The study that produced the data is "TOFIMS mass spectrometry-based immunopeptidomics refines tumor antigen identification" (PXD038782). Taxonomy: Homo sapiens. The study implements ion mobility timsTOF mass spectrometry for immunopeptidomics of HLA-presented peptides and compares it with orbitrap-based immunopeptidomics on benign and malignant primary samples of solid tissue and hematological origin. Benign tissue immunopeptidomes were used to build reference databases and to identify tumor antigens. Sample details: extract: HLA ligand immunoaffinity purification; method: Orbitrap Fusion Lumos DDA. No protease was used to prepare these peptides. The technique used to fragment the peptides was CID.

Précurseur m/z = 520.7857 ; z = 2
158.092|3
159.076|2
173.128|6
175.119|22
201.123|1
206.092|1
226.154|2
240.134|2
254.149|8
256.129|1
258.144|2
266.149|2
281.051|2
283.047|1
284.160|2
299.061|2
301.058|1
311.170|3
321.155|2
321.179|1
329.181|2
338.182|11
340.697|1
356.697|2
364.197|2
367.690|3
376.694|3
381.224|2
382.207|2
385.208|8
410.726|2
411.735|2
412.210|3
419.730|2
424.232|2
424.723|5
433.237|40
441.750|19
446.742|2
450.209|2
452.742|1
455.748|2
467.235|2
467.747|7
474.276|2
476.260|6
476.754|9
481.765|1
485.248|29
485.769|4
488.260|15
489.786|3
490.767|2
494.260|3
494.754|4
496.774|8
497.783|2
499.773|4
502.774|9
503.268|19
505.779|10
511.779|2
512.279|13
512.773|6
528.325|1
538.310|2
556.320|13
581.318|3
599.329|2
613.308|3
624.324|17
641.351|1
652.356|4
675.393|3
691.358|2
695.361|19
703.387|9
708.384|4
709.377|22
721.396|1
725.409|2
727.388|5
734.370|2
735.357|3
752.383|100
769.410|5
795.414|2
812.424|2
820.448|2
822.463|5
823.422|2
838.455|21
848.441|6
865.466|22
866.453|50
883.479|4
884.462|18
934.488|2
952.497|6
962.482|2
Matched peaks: y1 +R = 175.119 | y2 +Y = 338.182 | y3 +F = 485.248 | y4 +R = 641.351 | y4 2+ = 321.179 | y5 2+ +A = 356.697 | y6 +G = 769.410 | y6 2+ = 385.208 | y7 2+ +L = 441.750 | b2 +AS = 159.076 | b4 +LG = 329.181 | b6 +AR = 556.320 | b7 +F = 703.387 | b8 +Y = 866.453 | y1-NH3 = 158.092 | y2-NH3 = 321.155 | y4-NH3 = 624.324 | y5-NH3 = 695.361 | y6-NH3 = 752.383 | y6-NH3 2+ = 376.694 | y7-NH3 = 865.466 | y7-NH3 2+ = 433.237 | y8-NH3 = 952.497 | y8-H2O 2+ = 476.260 | y8-NH3 2+ = 476.754 | b3-H2O = 254.149 | b4-H2O = 311.170 | b5-H2O = 382.207 | b6-H2O = 538.310 | b8-H2O = 848.441 | b8-H2O 2+ = 424.723 | a6 = 528.325 | a7 = 675.393 | a8 = 838.455 | p-H2O 2+ = 511.779 | int. SL-CO = 173.128 | int. SL = 201.123 | int. SLG-H2O = 240.134 | int. SLG = 258.144
Call: ASLGARFYR
Est. probability: 99%
Could also be: -
Formula: C47H73N15O12 | Error: +0.5 ppm | Bonds covered: 7 of 8 | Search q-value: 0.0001 | Organism: Homo sapiens | Precursor neutral mass: 1039.557 Da